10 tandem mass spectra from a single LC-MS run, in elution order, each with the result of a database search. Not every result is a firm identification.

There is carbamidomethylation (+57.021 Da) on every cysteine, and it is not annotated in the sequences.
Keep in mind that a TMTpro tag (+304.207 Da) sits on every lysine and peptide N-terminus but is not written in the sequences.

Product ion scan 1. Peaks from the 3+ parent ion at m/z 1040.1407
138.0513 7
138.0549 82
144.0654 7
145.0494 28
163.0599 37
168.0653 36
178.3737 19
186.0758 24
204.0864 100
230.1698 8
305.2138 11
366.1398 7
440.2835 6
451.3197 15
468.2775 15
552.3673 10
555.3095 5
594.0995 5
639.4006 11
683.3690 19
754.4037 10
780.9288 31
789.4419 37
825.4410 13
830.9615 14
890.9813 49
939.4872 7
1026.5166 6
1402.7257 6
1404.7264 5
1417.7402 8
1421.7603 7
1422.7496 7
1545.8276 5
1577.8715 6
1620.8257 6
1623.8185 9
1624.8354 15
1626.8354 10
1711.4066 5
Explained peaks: 451.3197 = y1+ +K | 552.3673 = y2+ +T | 639.4006 = y3+ +S | 468.2775 = b1+ +Y | 555.3095 = b2+ +S | 683.3690 = b3+ +Q | 754.4037 = b4+ +A | 825.4410 = b5+ +A | 939.4872 = b6+ +N | 1026.5166 = b7+ +S | 440.2835 = a1+ | 138.0549 = oxonium HexNAc fragment | 144.0654 = oxonium HexNAc fragment | 168.0653 = oxonium HexNAc-2H2O | 186.0758 = oxonium HexNAc-H2O | 204.0864 = oxonium HexNAc | 366.1398 = oxonium HexHexNAc | 789.4419 = Y0++ | 890.9813 = Y1++ | 1577.8715 = Y0+ | 305.2138 = whole tag
Proposed peptide: YSQAAN[Glycan:HexNAc2Hex7]STK, very likely, 90%

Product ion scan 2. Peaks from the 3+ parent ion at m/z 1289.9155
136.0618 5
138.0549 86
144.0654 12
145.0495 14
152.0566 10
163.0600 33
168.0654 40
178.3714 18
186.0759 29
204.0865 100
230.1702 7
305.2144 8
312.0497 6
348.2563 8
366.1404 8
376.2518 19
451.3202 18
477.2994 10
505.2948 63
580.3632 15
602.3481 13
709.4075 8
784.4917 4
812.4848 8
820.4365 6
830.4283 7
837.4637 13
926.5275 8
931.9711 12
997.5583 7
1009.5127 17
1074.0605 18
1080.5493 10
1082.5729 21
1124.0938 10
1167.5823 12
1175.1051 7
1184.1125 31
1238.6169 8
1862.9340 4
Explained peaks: 451.3202 = y1+ +K | 580.3632 = y2+ +E | 709.4075 = y3+ +E | 837.4637 = y4+ +Q | 1009.5127 = y6+ +GD | 1080.5493 = y7+ +A | 1167.5823 = y8+ +S | 1238.6169 = y9+ +A | 830.4283 = y13++ | 376.2518 = b1+ +A | 505.2948 = b2+ +E | 602.3481 = b3+ +P | 812.4848 = b5+ +PL | 926.5275 = b6+ +N | 997.5583 = b7+ +A | 820.4365 = y4-NH3+ | 348.2563 = a1+ | 477.2994 = a2+ | 784.4917 = a5+ | 138.0549 = oxonium HexNAc fragment | 144.0654 = oxonium HexNAc fragment | 168.0654 = oxonium HexNAc-2H2O | 186.0759 = oxonium HexNAc-H2O | 204.0865 = oxonium HexNAc | 366.1404 = oxonium HexHexNAc | 1082.5729 = Y0++ | 1184.1125 = Y1++ | 305.2144 = whole tag
Proposed peptide: AEPPLN[Glycan:HexNAc2Hex8]ASAGDQEEK via the M+1 peak, very likely, 90%

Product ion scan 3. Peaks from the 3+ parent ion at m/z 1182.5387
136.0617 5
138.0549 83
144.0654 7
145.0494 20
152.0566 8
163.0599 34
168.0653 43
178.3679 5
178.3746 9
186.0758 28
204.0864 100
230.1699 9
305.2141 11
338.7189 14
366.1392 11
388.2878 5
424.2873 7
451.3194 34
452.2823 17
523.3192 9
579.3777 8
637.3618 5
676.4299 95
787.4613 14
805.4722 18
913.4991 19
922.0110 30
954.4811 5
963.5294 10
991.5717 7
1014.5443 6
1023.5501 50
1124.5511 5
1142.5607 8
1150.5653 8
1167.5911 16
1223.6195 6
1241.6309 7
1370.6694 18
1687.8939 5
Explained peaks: 451.3194 = y1+ +K | 579.3777 = y2+ +Q | 676.4299 = y3+ +P | 338.7189 = y3++ | 805.4722 = y4+ +E | 991.5717 = y6+ +SV | 452.2823 = b1+ +F | 523.3192 = b2+ +A | 637.3618 = b3+ +N | 1167.5911 = b8+ | 787.4613 = y4-H2O+ | 1150.5653 = b8-NH3+ | 424.2873 = a1+ | 138.0549 = oxonium HexNAc fragment | 144.0654 = oxonium HexNAc fragment | 168.0653 = oxonium HexNAc-2H2O | 186.0758 = oxonium HexNAc-H2O | 204.0864 = oxonium HexNAc | 366.1392 = oxonium HexHexNAc | 922.0110 = Y0++ | 1023.5501 = Y1++ | 305.2141 = whole tag
Proposed peptide: FANNTSVEPQK plus an N-glycan of composition HexNAc2Hex8 (+1702.581 Da), site not determined, very likely, 90%

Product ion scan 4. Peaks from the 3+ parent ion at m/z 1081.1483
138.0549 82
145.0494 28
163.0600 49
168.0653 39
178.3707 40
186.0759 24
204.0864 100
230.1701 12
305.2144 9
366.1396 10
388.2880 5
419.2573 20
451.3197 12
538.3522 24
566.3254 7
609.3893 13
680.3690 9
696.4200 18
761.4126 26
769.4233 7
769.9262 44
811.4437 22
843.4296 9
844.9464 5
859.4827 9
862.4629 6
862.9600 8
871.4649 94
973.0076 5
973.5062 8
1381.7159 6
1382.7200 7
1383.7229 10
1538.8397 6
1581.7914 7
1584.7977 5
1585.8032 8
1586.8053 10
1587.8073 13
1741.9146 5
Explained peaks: 451.3197 = y1+ +K | 538.3522 = y2+ +S | 609.3893 = y3+ +A | 696.4200 = y4+ +S | 859.4827 = y5+ +Y | 419.2573 = b1+ +N | 566.3254 = b2+ +F | 680.3690 = b3+ +N | 843.4296 = b4+ +Y | 138.0549 = oxonium HexNAc fragment | 168.0653 = oxonium HexNAc-2H2O | 186.0759 = oxonium HexNAc-H2O | 204.0864 = oxonium HexNAc | 366.1396 = oxonium HexHexNAc | 769.9262 = Y0++ | 871.4649 = Y1++ | 973.0076 = Y2++ | 1538.8397 = Y0+ | 1741.9146 = Y1+ | 305.2144 = whole tag | 973.5062 = Y2++ isotope
Proposed peptide: NFN[Glycan:HexNAc2Hex8]YSASK, very likely, 90%

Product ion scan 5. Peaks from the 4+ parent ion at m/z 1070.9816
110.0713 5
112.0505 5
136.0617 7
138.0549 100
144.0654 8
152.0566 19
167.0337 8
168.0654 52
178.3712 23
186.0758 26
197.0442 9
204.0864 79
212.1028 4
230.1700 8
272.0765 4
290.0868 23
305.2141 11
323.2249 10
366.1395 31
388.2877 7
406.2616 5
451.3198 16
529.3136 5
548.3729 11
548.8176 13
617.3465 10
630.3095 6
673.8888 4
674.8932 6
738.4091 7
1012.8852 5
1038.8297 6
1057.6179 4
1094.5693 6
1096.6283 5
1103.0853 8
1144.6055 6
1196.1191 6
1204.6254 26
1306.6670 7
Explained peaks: no assignments
Proposed peptide: none found

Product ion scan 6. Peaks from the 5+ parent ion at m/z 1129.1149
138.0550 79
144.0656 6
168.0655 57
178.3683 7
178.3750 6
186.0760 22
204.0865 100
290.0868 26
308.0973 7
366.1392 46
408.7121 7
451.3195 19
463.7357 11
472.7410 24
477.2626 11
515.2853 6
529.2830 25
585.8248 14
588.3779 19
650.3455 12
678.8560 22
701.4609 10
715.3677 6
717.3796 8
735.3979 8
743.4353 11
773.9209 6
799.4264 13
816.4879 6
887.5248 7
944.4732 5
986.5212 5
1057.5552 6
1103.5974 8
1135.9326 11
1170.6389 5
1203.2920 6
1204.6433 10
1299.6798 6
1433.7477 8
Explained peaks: no assignments
Proposed peptide: not identified

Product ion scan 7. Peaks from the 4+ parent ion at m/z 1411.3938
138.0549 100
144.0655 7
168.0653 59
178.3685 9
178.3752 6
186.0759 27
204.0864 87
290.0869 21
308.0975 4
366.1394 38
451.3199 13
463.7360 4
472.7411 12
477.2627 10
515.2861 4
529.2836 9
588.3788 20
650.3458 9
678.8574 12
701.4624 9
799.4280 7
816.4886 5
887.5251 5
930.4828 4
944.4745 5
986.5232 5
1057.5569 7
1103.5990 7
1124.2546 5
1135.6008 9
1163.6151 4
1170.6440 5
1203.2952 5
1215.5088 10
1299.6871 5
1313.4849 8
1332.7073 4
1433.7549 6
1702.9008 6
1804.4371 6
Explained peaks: 451.3199 = y1+ +K | 588.3788 = y2+ +H | 701.4624 = y3+ +I | 816.4886 = y4+ +D | 887.5251 = y5+ +A | 1103.5990 = y7+ +SE | 1332.7073 = y9+ +QT | 1433.7549 = y10+ +T | 477.2627 = b2+ +GD | 944.4745 = b6+ | 472.7411 = b6++ | 1057.5569 = b7+ +I | 529.2836 = b7++ | 1170.6440 = b8+ +L | 1299.6871 = b9+ +E | 650.3458 = b9++ | 678.8574 = b10++ +G | 799.4280 = b12++ +LQ | 986.5232 = b15++ +FNL | 463.7360 = b6-H2O++ | 138.0549 = oxonium HexNAc fragment | 144.0655 = oxonium HexNAc fragment | 168.0653 = oxonium HexNAc-2H2O | 186.0759 = oxonium HexNAc-H2O | 204.0864 = oxonium HexNAc | 290.0869 = oxonium NeuGc-H2O | 308.0975 = oxonium NeuGc | 366.1394 = oxonium HexHexNAc | 1135.6008 = Y0+++ | 1203.2952 = Y1+++ | 1702.9008 = Y0++ | 1804.4371 = Y1++
Proposed peptide: GDTHTQILEGLQFN[Glycan:HexNAc4Hex5NeuGc2]LTQTSEADIHK via the M+1 peak, very likely, 90%

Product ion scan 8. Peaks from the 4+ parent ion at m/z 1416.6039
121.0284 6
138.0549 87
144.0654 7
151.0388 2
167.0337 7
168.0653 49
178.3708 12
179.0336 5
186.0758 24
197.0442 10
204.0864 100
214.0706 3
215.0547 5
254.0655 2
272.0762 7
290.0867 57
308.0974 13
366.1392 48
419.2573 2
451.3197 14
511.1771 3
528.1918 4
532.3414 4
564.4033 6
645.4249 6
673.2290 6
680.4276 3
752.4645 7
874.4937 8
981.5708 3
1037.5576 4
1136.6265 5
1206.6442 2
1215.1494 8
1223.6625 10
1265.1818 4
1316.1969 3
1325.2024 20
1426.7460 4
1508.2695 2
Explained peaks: 451.3197 = y1+ +K | 564.4033 = y2+ +I | 752.4645 = y4+ +GM | 981.5708 = y6+ +TQ | 419.2573 = b1+ +N | 532.3414 = b2+ +L | 645.4249 = b3+ +I | 874.4937 = b5+ +ND | 1037.5576 = b6+ +Y | 1136.6265 = b7+ +V | 1223.6625 = b8+ +S | 138.0549 = oxonium HexNAc fragment | 144.0654 = oxonium HexNAc fragment | 168.0653 = oxonium HexNAc-2H2O | 186.0758 = oxonium HexNAc-H2O | 204.0864 = oxonium HexNAc | 290.0867 = oxonium NeuGc-H2O | 308.0974 = oxonium NeuGc | 366.1392 = oxonium HexHexNAc | 528.1918 = oxonium Hex2HexNAc | 1325.2024 = Y1++ | 1426.7460 = Y2++
Proposed peptide: NLINDYVSN[Glycan:HexNAc5Hex6NeuGc4]QTQGMIK via the M+1 peak, very likely, 90%

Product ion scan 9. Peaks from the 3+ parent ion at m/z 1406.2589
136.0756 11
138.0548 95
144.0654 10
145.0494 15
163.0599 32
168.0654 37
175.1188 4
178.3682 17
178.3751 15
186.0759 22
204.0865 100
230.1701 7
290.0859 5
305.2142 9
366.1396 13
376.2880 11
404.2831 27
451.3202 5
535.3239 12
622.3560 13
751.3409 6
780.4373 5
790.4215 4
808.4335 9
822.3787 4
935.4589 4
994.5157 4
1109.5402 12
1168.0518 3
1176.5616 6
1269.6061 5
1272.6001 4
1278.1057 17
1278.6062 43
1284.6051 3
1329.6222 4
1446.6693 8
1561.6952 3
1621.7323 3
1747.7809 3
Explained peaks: 175.1188 = y1+ +R | 404.2831 = b1+ +V | 535.3239 = b2+ +M | 622.3560 = b3+ +S | 808.4335 = b4+ +W | 994.5157 = b5+ +W | 1109.5402 = b6+ +D | 1272.6001 = b7+ +Y | 1329.6222 = b8+ +G | 790.4215 = b4-H2O+ | 376.2880 = a1+ | 780.4373 = a4+ | 138.0548 = oxonium HexNAc fragment | 144.0654 = oxonium HexNAc fragment | 168.0654 = oxonium HexNAc-2H2O | 186.0759 = oxonium HexNAc-H2O | 204.0865 = oxonium HexNAc | 366.1396 = oxonium HexHexNAc | 1176.5616 = Y0++ | 1278.1057 = Y1++ | 136.0756 = imm. Y | 305.2142 = whole tag | 1278.6062 = Y1++ isotope
Proposed peptide: VMSWWDYGYQIAGMAN[Glycan:HexNAc2Hex9]R, very likely, 90%

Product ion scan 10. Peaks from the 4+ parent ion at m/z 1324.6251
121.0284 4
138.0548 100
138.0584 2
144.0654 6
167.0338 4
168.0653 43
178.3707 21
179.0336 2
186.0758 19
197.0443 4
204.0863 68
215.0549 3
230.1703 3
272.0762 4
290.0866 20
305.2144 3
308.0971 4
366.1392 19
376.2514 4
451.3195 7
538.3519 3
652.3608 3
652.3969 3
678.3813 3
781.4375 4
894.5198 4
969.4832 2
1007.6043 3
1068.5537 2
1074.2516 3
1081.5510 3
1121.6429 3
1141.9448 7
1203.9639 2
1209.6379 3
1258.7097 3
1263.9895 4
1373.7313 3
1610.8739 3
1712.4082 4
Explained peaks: 451.3195 = y1+ +K | 538.3519 = y2+ +S | 652.3969 = y3+ +N | 781.4375 = y4+ +E | 894.5198 = y5+ +L | 1007.6043 = y6+ +L | 1121.6429 = y7+ +N | 1258.7097 = y8+ +H | 1373.7313 = y9+ +D | 376.2514 = b1+ +A | 652.3608 = b3+ +FE | 1081.5510 = b7+ | 138.0548 = oxonium HexNAc fragment | 144.0654 = oxonium HexNAc fragment | 168.0653 = oxonium HexNAc-2H2O | 186.0758 = oxonium HexNAc-H2O | 204.0863 = oxonium HexNAc | 290.0866 = oxonium NeuGc-H2O | 308.0971 = oxonium NeuGc | 366.1392 = oxonium HexHexNAc | 1074.2516 = Y0+++ | 1141.9448 = Y1+++ | 1209.6379 = Y2+++ | 1610.8739 = Y0++ | 1712.4082 = Y1++ | 305.2144 = whole tag
Proposed peptide: AFEN[Glycan:HexNAc4Hex4NeuGc2]VTDLQWLILDHNLLENSK, very likely, 90%

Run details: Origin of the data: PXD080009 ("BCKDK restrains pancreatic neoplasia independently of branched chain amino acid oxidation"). Sample species: Mus musculus. Proteins were proteolysed with trypsin. The measurements used Orbitrap Fusion Lumos as the mass spectrometer and HCD for fragmentation.